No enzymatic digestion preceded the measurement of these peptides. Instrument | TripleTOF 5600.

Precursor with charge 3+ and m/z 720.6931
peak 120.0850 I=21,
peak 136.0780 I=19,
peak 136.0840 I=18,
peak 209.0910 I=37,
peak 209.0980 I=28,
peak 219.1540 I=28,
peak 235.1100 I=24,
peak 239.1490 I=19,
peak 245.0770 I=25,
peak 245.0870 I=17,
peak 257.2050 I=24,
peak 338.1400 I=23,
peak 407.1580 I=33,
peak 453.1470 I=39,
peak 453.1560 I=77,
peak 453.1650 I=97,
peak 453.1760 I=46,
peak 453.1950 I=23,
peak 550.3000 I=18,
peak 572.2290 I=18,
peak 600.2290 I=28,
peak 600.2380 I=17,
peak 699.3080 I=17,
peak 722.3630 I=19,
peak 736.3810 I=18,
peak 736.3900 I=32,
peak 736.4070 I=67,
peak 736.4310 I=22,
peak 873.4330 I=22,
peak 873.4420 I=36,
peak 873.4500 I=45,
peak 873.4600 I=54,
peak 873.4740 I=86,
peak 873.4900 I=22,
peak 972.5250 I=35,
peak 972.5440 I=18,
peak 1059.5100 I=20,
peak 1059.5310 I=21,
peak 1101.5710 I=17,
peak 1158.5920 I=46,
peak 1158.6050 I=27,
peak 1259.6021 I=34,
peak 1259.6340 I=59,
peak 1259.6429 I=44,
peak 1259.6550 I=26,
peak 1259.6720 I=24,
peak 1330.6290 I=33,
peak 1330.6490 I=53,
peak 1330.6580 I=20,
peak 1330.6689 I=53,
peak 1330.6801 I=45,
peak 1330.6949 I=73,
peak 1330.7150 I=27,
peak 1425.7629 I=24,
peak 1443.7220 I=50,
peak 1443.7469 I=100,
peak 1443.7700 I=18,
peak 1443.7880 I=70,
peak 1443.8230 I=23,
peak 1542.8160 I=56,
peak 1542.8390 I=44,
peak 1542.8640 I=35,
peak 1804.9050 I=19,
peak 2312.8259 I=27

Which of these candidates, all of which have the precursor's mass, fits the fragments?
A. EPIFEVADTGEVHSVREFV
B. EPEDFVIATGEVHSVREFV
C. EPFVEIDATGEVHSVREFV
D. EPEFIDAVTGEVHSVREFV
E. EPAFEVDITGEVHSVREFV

Candidate B: EPEDFVIATGEVHSVREFV.

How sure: confident
Interpreted peaks:
| m/z | ion |
|---|---|
| 453.1650 | b4-H2O+ |
| 736.4070 | y6+ |
| 1259.6340 | y11+ |
| 1542.8160 | y14+ |
| 873.4600 | y7+ |
| 1158.5920 | y10+ |
| 1330.6801 | y12+ |
| 209.0910 | b2-H2O+ |
| 972.5250 | y8+ |
| 600.2290 | b5-H2O+ |
| 1425.7629 | y13-H2O+ |
| 338.1400 | b3-H2O+ |
| 1059.5100 | b10+ |
| 1804.9050 | y16+ |
| 1443.7700 | y13+ |
| 550.3000 | y4+ |
| 699.3080 | b6-H2O+ |
| 1101.5710 | y9+ |